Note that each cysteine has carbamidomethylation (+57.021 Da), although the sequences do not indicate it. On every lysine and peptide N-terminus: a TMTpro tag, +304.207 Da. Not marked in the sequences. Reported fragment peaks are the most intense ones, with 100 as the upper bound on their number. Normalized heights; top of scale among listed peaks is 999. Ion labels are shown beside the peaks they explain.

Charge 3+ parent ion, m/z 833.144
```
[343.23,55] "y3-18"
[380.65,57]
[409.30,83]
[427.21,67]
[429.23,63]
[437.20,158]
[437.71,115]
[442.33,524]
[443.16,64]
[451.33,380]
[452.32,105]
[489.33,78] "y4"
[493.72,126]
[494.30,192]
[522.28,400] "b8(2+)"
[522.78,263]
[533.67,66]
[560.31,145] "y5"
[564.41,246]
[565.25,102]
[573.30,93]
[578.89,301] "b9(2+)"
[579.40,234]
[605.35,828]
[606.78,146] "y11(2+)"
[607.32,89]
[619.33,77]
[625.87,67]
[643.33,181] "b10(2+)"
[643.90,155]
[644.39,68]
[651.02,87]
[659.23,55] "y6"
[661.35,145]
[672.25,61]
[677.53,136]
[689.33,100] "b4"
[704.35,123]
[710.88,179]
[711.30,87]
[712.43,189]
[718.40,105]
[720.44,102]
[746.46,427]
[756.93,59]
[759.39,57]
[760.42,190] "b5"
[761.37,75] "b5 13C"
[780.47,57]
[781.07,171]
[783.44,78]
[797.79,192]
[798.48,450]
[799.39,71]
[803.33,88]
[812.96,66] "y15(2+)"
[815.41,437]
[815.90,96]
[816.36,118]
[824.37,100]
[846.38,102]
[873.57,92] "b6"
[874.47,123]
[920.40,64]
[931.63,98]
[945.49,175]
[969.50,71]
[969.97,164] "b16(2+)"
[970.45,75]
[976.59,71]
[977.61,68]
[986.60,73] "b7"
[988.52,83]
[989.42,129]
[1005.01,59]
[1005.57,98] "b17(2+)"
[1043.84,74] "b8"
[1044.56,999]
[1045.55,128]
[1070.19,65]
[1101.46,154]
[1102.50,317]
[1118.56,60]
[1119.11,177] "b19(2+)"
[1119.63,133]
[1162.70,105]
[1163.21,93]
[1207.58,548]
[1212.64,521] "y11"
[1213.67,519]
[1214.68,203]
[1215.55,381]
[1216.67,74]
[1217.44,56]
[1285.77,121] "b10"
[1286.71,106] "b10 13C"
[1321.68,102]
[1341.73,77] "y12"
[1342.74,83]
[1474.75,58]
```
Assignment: EALAALLGLEPDIEVVAQVSR - 90%
PTMs: only the fixed ones; Explained intensity: 20%; Bonds covered: 11 of 20; Species: Streptomyces formicae

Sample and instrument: This one is from Streptomyces formicae. Conditions of this sample: material: whole-cell biomass; medium: SFM agar; time: 5 days growth. The proteins underwent trypsin digestion. Peptides were fragmented with CID and the spectra were recorded on Orbitrap Eclipse. The fragment scans are low resolution (about ±0.5 m/z).